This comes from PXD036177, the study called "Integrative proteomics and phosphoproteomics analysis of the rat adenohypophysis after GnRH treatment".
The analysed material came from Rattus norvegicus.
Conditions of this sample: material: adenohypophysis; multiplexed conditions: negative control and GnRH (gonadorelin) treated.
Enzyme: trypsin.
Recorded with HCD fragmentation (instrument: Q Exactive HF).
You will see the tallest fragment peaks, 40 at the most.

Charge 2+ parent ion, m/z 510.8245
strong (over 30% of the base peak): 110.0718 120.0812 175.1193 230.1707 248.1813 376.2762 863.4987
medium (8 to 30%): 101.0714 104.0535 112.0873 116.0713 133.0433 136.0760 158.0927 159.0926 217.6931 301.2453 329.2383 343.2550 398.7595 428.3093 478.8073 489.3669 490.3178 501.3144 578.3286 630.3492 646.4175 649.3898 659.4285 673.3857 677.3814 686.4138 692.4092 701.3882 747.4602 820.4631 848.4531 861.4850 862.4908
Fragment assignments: {"175.1193": "y1 +R", "692.4092": "y6", "329.2383": "b1 +[TMT6plex]-V", "428.3093": "b2 +V", "646.4175": "b4 +FA", "747.4602": "b5 +T", "158.0927": "y1-NH3", "301.2453": "a1", "112.0873": "immonium R-NH3", "120.0812": "immonium F", "230.1707": "whole tag"}
Peptide matches:
  [TMT6plex]-VVFATVR 98%
Modified residues: a TMT 6/10/11-plex tag on the N-terminus; Molecular formula: C45[13C]4H82N11[15N]O11; Calculated monoisotopic mass: 1019.6331 Da; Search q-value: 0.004; Organism: Rattus norvegicus; Order not fixed by the main ion series: F3-A4